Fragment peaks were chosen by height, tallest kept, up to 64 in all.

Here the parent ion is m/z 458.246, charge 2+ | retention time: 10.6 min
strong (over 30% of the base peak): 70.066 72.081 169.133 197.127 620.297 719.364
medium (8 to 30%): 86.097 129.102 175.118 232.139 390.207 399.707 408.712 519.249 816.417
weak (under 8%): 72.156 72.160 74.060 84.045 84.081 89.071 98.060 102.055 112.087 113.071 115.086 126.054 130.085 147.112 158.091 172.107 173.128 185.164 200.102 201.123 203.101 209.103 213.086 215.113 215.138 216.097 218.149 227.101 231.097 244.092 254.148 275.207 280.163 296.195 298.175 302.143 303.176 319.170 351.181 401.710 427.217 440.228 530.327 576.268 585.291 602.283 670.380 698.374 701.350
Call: VPVTEASGR, 0.99
Modified residues: none; Formula: C38H66N12O14; Monoisotopic mass: 914.4821 Da; Explained intensity: 85%; Backbone bonds with an ion: 8 of 8; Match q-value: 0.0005; Observed mass: 914.477 Da; Order not fixed by the main ion series: none
Matched peaks: 175.118 = y1+, 232.139 = y2+, 319.170 = y3+, 390.207 = y4+, 519.249 = y5+, 620.297 = y6+, 719.364 = y7+, 816.417 = y8+, 408.712 = y8++, 197.127 = b2+, 296.195 = b3+, 158.091 = y1-NH3+, 215.113 = y2-NH3+, 302.143 = y3-NH3+, 602.283 = y6-H2O+, 701.350 = y7-H2O+, 351.181 = y7-H2O++, 399.707 = y8-H2O++, 169.133 = a2+, 173.128 = VT-CO internal, 201.123 = VT internal, 203.101 = TE-CO internal, 213.086 = TE-H2O internal, 216.097 = ASG internal, 231.097 = TE internal, 280.163 = PVT-H2O internal, 298.175 = PVT internal, 427.217 = PVTE internal, 70.066 = imm(P), 72.081 = imm(V), 74.060 = imm(T), 84.045 = imm(E-H2O), 102.055 = imm(E), 112.087 = imm(R-NH3)

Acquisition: The sample was obtained from Nitrospira moscoviensis. The sample: run type: fraction series; strain: M-1; genome: NZ_CP011801.1; material: cells; medium: NOB mineral salts medium with nitrite; setting: membrane bioreactor, steady state; extract: soluble protein fraction, high pH reversed-phase fractionated; fraction: high pH fraction 1. Cleavage enzyme: trypsin. What were the spectra measured on? Q Exactive.